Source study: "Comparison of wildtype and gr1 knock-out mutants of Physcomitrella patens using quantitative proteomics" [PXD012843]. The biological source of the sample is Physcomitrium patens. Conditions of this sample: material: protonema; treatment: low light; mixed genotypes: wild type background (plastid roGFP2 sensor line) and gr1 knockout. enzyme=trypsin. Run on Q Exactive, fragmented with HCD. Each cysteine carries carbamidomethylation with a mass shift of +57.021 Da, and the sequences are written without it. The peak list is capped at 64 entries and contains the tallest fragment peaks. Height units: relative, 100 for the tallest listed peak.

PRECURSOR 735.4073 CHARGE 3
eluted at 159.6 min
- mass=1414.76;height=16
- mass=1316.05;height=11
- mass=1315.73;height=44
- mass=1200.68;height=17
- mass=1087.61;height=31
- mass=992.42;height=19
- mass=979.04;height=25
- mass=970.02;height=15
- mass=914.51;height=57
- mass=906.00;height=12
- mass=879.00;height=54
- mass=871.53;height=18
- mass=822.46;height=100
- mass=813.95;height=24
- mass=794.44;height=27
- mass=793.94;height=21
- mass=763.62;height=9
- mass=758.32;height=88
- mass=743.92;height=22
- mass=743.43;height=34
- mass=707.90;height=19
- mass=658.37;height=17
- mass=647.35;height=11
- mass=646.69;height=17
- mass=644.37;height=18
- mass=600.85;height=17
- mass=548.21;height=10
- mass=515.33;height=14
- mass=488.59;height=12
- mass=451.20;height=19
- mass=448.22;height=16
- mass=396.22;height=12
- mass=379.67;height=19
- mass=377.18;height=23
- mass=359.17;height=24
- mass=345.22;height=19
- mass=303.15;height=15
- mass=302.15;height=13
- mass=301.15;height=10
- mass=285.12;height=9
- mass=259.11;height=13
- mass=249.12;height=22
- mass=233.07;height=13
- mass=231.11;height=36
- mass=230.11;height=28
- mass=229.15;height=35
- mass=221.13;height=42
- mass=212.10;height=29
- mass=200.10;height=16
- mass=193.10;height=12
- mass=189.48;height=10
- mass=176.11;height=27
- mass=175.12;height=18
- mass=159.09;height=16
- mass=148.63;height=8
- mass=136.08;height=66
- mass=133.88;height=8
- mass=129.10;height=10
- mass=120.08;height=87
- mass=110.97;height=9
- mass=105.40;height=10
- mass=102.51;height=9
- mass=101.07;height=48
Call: FTQALGTAVDLTDKVEGLGIR
Est. probability: 90%
Alternative assignments: -
Modifications: none
Chemical formula: C97H162N26O32
Calculated monoisotopic mass: 2203.1848 Da
Precursor error: +6.9 ppm
Intensity explained: 63%
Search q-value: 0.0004
Order not shown by the fragments: F1-T2, T7-A8, T12-D13, G17-L18, G19-I20
Assignments: y1 (175.12), y3 (345.22), y5 (515.33), y6 (644.37), y7 (743.43), y8 (871.53), y10 (1087.61), y11 (1200.68), y11²⁺ (600.85), y12 (1315.73), y12²⁺ (658.37), y13 (1414.76), y13²⁺ (707.90), y15²⁺ (793.94), y16²⁺ (822.46), y17²⁺ (879.00), y18²⁺ (914.51), b2 (249.12), b3 (377.18), b4 (448.22), y16-NH3²⁺ (813.95), y18-NH3²⁺ (906.00), y19-NH3²⁺ (970.02), b2-H2O (231.11), b3-H2O (359.17), a2 (221.13), internal QA (200.10), internal TQ-H2O (212.10), internal TQ (230.11), internal TQA (301.15), imm. Q (101.07), imm. F (120.08), y15²⁺ 13C (794.44)